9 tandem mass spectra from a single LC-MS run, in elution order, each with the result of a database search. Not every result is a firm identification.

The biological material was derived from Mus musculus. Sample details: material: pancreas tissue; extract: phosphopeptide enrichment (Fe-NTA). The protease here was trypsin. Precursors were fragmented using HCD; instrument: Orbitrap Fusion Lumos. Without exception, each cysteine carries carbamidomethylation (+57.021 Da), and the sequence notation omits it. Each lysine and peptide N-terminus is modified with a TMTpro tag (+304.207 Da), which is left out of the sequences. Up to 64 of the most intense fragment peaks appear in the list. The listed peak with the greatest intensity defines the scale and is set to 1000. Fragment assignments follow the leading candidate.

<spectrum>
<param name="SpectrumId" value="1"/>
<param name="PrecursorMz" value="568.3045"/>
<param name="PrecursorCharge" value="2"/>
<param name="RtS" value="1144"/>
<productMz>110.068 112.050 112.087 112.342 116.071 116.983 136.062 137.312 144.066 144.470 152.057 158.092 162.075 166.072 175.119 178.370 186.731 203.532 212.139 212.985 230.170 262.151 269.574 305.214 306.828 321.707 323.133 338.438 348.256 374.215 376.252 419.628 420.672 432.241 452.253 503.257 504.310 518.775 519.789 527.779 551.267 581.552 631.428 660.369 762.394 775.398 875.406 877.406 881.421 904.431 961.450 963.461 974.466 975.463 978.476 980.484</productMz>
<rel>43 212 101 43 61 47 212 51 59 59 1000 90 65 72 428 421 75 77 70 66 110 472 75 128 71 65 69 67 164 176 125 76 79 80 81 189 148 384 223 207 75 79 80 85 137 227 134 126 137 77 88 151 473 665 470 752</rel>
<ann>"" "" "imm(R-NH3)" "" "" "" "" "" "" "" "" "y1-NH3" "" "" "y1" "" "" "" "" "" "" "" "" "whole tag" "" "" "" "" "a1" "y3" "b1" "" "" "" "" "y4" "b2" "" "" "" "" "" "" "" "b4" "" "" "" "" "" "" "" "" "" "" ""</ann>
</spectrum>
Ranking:
1) AQEEQAR (confidence 60%)

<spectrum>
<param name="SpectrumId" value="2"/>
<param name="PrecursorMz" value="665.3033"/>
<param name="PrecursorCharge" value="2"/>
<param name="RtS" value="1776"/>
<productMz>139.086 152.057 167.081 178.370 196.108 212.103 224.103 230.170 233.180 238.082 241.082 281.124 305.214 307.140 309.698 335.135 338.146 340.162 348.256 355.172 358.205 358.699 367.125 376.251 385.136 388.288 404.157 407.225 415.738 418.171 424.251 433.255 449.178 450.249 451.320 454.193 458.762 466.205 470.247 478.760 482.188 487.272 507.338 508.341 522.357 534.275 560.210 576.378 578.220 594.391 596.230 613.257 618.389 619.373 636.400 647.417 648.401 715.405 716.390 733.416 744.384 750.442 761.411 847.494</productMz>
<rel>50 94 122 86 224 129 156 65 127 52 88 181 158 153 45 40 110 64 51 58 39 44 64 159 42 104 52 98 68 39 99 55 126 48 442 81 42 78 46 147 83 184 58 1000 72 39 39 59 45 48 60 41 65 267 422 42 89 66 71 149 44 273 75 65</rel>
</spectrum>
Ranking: not identified

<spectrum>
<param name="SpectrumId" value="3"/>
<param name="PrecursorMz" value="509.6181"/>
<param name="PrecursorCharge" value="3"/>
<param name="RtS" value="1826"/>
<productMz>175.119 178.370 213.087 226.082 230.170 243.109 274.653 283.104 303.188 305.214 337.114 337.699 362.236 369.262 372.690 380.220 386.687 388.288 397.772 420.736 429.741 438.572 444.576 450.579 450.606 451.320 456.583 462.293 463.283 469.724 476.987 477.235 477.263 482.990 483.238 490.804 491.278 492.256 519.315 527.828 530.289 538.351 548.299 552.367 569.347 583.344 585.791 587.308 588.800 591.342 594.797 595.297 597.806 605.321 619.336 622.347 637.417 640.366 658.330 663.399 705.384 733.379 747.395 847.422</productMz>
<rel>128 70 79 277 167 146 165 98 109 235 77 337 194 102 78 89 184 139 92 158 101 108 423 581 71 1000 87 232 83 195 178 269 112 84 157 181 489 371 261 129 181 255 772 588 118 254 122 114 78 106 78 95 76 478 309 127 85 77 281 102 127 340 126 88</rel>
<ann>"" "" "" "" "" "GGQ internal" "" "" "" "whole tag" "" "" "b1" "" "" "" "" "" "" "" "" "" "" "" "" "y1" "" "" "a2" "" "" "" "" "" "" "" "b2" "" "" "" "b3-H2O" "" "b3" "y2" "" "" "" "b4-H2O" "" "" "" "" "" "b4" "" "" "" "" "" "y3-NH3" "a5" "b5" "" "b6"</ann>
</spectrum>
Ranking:
1) GEGGQNQTK (confidence 98%)
Mods: only the fixed ones
Organism: Mus musculus

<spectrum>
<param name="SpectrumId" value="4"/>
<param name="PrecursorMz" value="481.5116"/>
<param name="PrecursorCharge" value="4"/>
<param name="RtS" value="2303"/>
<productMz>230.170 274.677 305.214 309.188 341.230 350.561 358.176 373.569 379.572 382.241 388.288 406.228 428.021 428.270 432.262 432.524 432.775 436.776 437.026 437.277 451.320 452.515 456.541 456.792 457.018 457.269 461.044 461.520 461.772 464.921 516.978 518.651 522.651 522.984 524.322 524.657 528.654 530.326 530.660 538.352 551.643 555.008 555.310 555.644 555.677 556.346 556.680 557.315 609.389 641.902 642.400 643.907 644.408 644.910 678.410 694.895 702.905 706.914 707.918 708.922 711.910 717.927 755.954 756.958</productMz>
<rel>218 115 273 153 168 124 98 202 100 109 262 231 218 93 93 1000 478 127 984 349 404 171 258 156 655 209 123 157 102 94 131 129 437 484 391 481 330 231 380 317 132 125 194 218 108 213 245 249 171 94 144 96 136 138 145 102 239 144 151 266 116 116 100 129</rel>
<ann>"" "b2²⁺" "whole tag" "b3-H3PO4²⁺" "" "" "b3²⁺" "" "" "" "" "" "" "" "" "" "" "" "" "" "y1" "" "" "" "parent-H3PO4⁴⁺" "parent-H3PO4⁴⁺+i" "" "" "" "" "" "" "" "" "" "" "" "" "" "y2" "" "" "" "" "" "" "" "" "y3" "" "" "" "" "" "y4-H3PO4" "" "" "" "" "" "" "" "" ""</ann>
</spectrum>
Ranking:
1) SRS[+79.9663]KS[+79.9663]ASK (confidence 60%)
2) S[+79.9663]RSKS[+79.9663]ASK (confidence 15%)
The peaks do not settle the modification site.

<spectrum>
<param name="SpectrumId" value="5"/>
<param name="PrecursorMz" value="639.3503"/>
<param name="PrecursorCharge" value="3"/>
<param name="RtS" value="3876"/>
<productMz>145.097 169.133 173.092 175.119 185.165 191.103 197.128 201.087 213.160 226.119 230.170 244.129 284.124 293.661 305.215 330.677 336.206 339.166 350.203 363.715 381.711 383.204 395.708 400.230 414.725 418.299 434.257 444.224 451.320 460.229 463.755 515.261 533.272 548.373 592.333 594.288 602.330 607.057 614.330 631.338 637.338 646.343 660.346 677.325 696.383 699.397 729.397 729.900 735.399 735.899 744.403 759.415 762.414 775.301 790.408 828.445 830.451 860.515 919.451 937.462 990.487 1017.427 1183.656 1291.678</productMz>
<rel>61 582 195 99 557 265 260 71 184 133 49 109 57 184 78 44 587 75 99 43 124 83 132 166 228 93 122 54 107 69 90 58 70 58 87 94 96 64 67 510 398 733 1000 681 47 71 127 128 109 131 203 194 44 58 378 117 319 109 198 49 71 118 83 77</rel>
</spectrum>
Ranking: none found

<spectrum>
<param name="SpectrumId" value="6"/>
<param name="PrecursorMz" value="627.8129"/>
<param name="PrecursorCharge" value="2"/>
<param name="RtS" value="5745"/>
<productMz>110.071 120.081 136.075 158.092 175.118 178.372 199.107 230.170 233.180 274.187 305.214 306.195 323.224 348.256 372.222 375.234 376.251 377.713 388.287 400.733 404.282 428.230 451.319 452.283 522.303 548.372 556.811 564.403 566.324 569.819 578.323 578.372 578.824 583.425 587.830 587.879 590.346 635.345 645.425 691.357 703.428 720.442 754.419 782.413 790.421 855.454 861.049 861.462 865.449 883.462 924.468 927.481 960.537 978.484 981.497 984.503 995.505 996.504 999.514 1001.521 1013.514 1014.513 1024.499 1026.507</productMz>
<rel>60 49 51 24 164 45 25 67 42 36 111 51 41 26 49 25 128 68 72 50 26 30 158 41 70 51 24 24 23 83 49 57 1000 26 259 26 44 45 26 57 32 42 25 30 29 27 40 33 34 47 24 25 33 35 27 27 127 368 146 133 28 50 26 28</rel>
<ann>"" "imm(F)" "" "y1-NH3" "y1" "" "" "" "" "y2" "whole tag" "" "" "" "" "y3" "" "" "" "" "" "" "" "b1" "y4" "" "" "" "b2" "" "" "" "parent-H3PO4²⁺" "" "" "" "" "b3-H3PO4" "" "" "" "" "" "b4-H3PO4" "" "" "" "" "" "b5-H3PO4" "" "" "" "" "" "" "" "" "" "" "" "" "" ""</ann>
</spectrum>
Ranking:
1) FNS[+79.9663]FTVR (confidence 90%)
Mods: phosphorylation on S3
Organism: Mus musculus

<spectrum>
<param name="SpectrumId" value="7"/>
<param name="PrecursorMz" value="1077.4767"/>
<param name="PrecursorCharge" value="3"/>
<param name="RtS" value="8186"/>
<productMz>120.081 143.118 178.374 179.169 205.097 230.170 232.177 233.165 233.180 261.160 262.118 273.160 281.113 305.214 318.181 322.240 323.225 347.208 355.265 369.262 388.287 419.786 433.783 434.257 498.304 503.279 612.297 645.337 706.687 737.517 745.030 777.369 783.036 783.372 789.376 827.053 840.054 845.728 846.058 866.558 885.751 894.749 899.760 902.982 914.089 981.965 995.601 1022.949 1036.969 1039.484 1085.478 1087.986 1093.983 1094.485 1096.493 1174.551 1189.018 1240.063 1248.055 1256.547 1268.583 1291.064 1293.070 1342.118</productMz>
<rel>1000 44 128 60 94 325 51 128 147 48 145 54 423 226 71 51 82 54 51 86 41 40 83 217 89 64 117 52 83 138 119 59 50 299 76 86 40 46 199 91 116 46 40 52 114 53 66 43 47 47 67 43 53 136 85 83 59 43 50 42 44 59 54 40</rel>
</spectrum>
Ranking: unidentified

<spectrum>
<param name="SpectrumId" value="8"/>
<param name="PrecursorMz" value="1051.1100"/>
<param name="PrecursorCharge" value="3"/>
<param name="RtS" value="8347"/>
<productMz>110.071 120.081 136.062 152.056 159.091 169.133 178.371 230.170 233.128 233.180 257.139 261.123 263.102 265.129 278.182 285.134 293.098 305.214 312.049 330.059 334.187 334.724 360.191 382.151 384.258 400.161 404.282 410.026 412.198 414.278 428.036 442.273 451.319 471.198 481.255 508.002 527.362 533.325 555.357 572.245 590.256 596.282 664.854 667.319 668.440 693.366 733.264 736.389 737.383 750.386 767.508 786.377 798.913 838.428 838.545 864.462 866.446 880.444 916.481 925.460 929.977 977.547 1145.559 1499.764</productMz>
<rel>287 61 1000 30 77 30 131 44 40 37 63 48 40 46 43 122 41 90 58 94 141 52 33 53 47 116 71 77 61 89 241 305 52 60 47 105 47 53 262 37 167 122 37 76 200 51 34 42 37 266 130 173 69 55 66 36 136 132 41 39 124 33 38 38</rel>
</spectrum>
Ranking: unknown

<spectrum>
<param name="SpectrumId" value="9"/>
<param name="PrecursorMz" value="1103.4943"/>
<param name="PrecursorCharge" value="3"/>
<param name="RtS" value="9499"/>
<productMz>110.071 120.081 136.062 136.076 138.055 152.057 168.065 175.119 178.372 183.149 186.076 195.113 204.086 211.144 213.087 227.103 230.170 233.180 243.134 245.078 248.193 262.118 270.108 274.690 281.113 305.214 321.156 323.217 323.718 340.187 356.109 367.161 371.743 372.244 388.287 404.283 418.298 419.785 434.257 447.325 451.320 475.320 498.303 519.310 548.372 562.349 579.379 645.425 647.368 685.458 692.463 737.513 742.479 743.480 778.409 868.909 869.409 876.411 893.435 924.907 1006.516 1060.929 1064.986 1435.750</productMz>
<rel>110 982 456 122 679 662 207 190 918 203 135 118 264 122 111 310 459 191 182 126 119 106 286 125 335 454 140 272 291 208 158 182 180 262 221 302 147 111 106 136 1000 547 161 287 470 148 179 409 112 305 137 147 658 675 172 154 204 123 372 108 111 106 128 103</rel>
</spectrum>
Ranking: unassigned